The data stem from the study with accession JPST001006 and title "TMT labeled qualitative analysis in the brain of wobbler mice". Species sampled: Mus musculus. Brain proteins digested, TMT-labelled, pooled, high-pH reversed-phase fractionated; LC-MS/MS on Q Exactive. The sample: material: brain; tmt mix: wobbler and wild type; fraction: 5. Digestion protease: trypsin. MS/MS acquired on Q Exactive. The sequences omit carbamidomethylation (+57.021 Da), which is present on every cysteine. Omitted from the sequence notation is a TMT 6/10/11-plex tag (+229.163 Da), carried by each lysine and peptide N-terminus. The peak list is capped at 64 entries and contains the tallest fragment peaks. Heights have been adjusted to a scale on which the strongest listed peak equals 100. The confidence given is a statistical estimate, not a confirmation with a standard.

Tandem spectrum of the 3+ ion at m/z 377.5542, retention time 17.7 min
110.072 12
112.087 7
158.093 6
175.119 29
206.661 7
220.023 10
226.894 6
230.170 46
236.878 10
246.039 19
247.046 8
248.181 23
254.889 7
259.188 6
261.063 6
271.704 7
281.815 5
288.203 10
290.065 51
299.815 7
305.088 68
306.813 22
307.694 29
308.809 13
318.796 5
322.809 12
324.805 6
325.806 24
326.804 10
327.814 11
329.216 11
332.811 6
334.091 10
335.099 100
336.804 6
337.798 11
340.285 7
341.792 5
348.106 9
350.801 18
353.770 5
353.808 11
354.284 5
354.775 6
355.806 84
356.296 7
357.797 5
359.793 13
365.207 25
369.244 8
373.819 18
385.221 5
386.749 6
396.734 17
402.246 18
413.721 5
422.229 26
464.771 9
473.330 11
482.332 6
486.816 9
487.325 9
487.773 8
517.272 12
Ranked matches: {"RLDDNIR": "95%"}
Modified residues: only the fixed ones
Molecular formula: C44[13C]4H84N15[15N]O15
Calculated monoisotopic mass: 1129.6407 Da
Bonds covered: 4 of 6
Species: Mus musculus
Observed mass: 1129.641 Da
Order taken from the database: R1-D3
Matched peaks: 230.17 [whole tag], 307.69 [b3^2], 175.12 [y1], 422.23 [b5^2], 365.21 [b4^2], 402.25 [y3], 517.27 [y4], 288.20 [y2], 112.09 [imm R-17], 158.09 [y1-17], 482.33 [b2-17], 385.22 [y3-17]